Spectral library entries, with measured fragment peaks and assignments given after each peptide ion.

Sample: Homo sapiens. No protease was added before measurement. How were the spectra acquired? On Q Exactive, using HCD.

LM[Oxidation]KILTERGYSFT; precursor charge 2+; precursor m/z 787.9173
pico 113.060 intens. 86
pico 120.081 intens. 137 [imm. F]
pico 122.081 intens. 120
pico 129.055 intens. 60
pico 129.091 intens. 69
pico 129.102 intens. 378
pico 131.070 intens. 230
pico 132.102 intens. 64
pico 133.086 intens. 131
pico 147.102 intens. 999
pico 149.081 intens. 163
pico 169.133 intens. 60
pico 171.101 intens. 103
pico 180.102 intens. 431
pico 187.096 intens. 60
pico 197.129 intens. 101 [b2-CH4SO]
pico 203.127 intens. 156
pico 205.107 intens. 97
pico 221.138 intens. 109
pico 229.118 intens. 93
pico 244.100 intens. 115
pico 261.127 intens. 431 [b2]
pico 267.134 intens. 97 [y2]
pico 276.137 intens. 89
pico 325.223 intens. 80 [b3-CH4SO]
pico 389.221 intens. 193 [b3]
pico 438.308 intens. 193 [b4-CH4SO]
pico 484.295 intens. 60 [b4-H2O]
pico 493.327 intens. 133
pico 500.270 intens. 73
pico 502.307 intens. 281 [b4]
pico 538.828 intens. 213
pico 595.828 intens. 65
pico 599.324 intens. 66
pico 611.337 intens. 69 [b10^2+]
pico 615.400 intens. 80
pico 654.853 intens. 67 [b11^2+]
pico 655.353 intens. 71 [b11^2+ isotope]
pico 657.856 intens. 304 [y11^2+]
pico 696.386 intens. 76
pico 699.378 intens. 65 [y12-CH4SO^2+]
pico 714.394 intens. 85
pico 728.386 intens. 134 [b12^2+]
pico 730.352 intens. 75 [y6]
pico 731.370 intens. 107 [y12^2+]
pico 738.897 intens. 112
pico 755.915 intens. 499 [p-CH4SO^2+]
pico 770.422 intens. 98
pico 778.913 intens. 88 [p-H2O^2+]
pico 832.456 intens. 64
pico 859.394 intens. 90 [y7]
pico 929.469 intens. 101
pico 960.443 intens. 394 [y8]
pico 985.560 intens. 186
pico 986.566 intens. 245
pico 987.555 intens. 414
pico 1028.576 intens. 59
pico 1050.589 intens. 81
pico 1060.561 intens. 520
pico 1071.465 intens. 113
pico 1072.476 intens. 120
pico 1073.526 intens. 839 [y9]
pico 1186.614 intens. 443 [y10]
pico 1314.707 intens. 358 [y11]
Chance of being right: 0.99

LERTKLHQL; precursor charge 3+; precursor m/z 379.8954
pico 84.045 intens. 119 [imm. E-H2O]
pico 84.081 intens. 125 [imm. K-NH3]
pico 86.097 intens. 999 [imm. L/I]
pico 101.072 intens. 79 [imm. Q]
pico 102.056 intens. 77 [imm. E]
pico 104.071 intens. 102
pico 110.072 intens. 112 [imm. H]
pico 120.081 intens. 32
pico 122.081 intens. 95
pico 129.102 intens. 189
pico 132.102 intens. 158 [y1]
pico 134.081 intens. 62
pico 136.076 intens. 68
pico 141.066 intens. 61
pico 159.076 intens. 73
pico 173.092 intens. 42
pico 187.071 intens. 33
pico 197.128 intens. 34
pico 215.139 intens. 49 [a2]
pico 240.135 intens. 24
pico 242.150 intens. 63 [y2-H2O]
pico 243.134 intens. 91 [b2]
pico 251.150 intens. 32 [internal LH]
pico 256.650 intens. 41
pico 299.187 intens. 46 [y7^3+]
pico 313.192 intens. 61
pico 325.189 intens. 41
pico 336.688 intens. 25
pico 342.201 intens. 25 [y8^3+]
pico 342.522 intens. 34
pico 354.883 intens. 35
pico 355.213 intens. 39
pico 359.213 intens. 24
pico 362.242 intens. 40
pico 364.891 intens. 23
pico 367.885 intens. 25
pico 368.219 intens. 30
pico 373.888 intens. 26
pico 374.221 intens. 200 [p-NH3^3+]
pico 375.233 intens. 25
pico 383.222 intens. 30
pico 425.767 intens. 86
pico 438.738 intens. 24
pico 439.764 intens. 297 [b7^2+]
pico 447.252 intens. 51
pico 448.279 intens. 64 [y7^2+]
pico 448.772 intens. 35
pico 456.742 intens. 26
pico 461.310 intens. 97
pico 467.747 intens. 24
pico 476.304 intens. 92
pico 481.284 intens. 43
pico 495.282 intens. 91 [b8-NH3^2+]
pico 503.794 intens. 82 [b8^2+]
pico 504.288 intens. 233 [y8-NH3^2+]
pico 512.291 intens. 25
pico 512.799 intens. 280 [y8^2+]
pico 513.292 intens. 219
pico 513.788 intens. 55
pico 514.257 intens. 52
pico 515.292 intens. 29 [internal ERTK]
pico 624.368 intens. 60
pico 625.387 intens. 31
pico 695.409 intens. 51
Chance of being right: 0.98

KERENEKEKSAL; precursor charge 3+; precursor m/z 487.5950
pico 101.071 intens. 41
pico 102.055 intens. 81 [imm. E]
pico 104.071 intens. 405
pico 110.072 intens. 236
pico 113.071 intens. 30
pico 116.071 intens. 30
pico 120.081 intens. 91
pico 122.081 intens. 215
pico 129.066 intens. 86
pico 129.102 intens. 480
pico 132.102 intens. 191 [y1]
pico 134.081 intens. 72
pico 159.076 intens. 103
pico 203.139 intens. 114 [y2]
pico 240.134 intens. 92 [b2-H2O]
pico 348.934 intens. 97
pico 365.965 intens. 36
pico 366.945 intens. 335
pico 368.924 intens. 112
pico 404.962 intens. 38
pico 429.224 intens. 35
pico 432.216 intens. 33
pico 434.564 intens. 35
pico 437.891 intens. 34
pico 438.222 intens. 220
pico 440.875 intens. 77
pico 443.896 intens. 203
pico 449.900 intens. 30
pico 457.741 intens. 33 [b7^2+]
pico 458.893 intens. 71
pico 460.908 intens. 36
pico 468.870 intens. 534
pico 470.008 intens. 186
pico 470.221 intens. 110
pico 470.849 intens. 150
pico 472.252 intens. 110
pico 472.596 intens. 35
pico 475.919 intens. 128
pico 476.250 intens. 177
pico 479.243 intens. 148
pico 479.730 intens. 77
pico 481.595 intens. 181 [p-H2O^3+]
pico 481.921 intens. 999 [p-NH3^3+]
pico 499.722 intens. 35
pico 503.284 intens. 87
pico 504.891 intens. 243
pico 506.875 intens. 41
pico 522.256 intens. 67 [b8^2+]
pico 543.282 intens. 37 [b4]
pico 547.307 intens. 36 [y5]
pico 586.306 intens. 108 [b9^2+]
pico 602.315 intens. 34 [y10^2+]
pico 611.812 intens. 34
pico 612.306 intens. 39
pico 629.824 intens. 31 [b10^2+]
pico 656.835 intens. 120 [b11-NH3^2+]
pico 657.326 intens. 34 [b5]
pico 665.343 intens. 155 [b11^2+]
pico 666.841 intens. 250 [y11^2+]
pico 674.340 intens. 95
pico 674.851 intens. 74
pico 771.321 intens. 30
pico 786.370 intens. 70 [b6]
pico 829.372 intens. 79
Chance of being right: 0.99